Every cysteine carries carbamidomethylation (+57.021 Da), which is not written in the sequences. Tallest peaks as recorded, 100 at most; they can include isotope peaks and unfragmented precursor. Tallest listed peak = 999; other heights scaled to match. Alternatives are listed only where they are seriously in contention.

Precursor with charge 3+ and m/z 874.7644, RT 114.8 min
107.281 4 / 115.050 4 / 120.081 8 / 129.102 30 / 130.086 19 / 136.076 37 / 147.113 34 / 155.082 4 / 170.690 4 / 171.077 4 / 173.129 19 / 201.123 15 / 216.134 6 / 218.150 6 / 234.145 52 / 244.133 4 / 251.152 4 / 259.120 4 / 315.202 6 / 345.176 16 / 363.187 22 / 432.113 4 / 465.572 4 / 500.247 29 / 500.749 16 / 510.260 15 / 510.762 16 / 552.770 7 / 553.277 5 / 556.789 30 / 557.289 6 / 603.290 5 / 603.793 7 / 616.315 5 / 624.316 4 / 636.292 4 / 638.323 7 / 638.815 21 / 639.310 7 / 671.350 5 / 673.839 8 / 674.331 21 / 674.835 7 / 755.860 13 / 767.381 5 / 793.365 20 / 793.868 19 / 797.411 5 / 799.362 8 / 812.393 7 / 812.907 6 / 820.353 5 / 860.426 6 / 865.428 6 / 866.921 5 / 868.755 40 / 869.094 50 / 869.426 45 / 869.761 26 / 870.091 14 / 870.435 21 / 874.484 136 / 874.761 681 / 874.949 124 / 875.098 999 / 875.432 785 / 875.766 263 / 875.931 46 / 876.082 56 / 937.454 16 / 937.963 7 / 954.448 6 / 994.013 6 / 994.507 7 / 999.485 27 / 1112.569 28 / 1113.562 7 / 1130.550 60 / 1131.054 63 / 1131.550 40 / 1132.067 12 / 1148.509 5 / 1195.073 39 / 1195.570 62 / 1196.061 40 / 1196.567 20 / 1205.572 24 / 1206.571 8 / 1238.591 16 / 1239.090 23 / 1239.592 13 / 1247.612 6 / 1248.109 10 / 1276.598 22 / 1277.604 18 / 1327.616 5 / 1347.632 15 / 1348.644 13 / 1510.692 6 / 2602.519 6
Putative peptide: SLAQRDAQELYAAGENRLGTDESK
Est. probability: 99%
Modified residues: none
Chemical formula: C108H176N34O42
Theoretical neutral mass: 2621.2681 Da
Error: +1.2 ppm
Protein: Annexin A11 (ANXA11, P50995)
Location: 355-378
Taxon: Homo sapiens
Precursor neutral mass: 2621.271 Da
Residues whose order the peaks leave open: S1-L2, A3-D6, A7-E9, G14-E15, N16-R17, G19-D21
Annotation:
  129.10 y1-18
  130.09 y1-17
  136.08 immonium Y
  147.11 y1
  173.13 a2
  201.12 b2
  216.13 y2-18
  234.15 y2
  345.18 y3-18
  363.19 y3
  500.25 b9(2+)
  500.75 b9(2+) isotope
  510.26 y9(2+)
  510.76 y9(2+) isotope
  556.79 b10(2+)
  557.29 b10(2+) isotope
  603.29 y11(2+)
  603.79 y11(2+) isotope
  638.32 b11(2+)
  638.82 y12(2+)
  671.35 b6
  673.84 b12(2+)
  674.33 y13(2+)
  674.84 y13(2+) isotope
  755.86 y14(2+)
  812.39 y15(2+)
  868.76 precursor-18(3+)
  869.09 precursor-18(3+) isotope
  869.43 precursor-18(3+) 2nd isotope
  869.76 precursor-18(3+) 3rd isotope
  874.76 precursor(3+)
  875.10 precursor(3+) isotope
  875.43 precursor(3+) 2nd isotope
  875.77 precursor(3+) 3rd isotope
  937.45 b17(2+)
  937.96 b17(2+) isotope
  994.01 b18(2+)
  994.51 b18(2+) isotope
  999.49 b9
  1112.57 b10
  1130.55 b21(2+)
  1131.05 b21(2+) isotope
  1131.55 b21(2+) 2nd isotope
  1195.07 b22(2+)
  1195.57 b22(2+) isotope
  1205.57 y11
  1206.57 y11 isotope
  1238.59 b23(2+)
  1239.09 b23(2+) isotope
  1239.59 b23(2+) 2nd isotope
  1276.60 y12
  1277.60 y12 isotope

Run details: The sample under study is from Homo sapiens. Conditions of this sample: material: colorectal tissue, microdissected cells (FFPE); clinical group: adenoma. Ion dissociation was performed by HCD.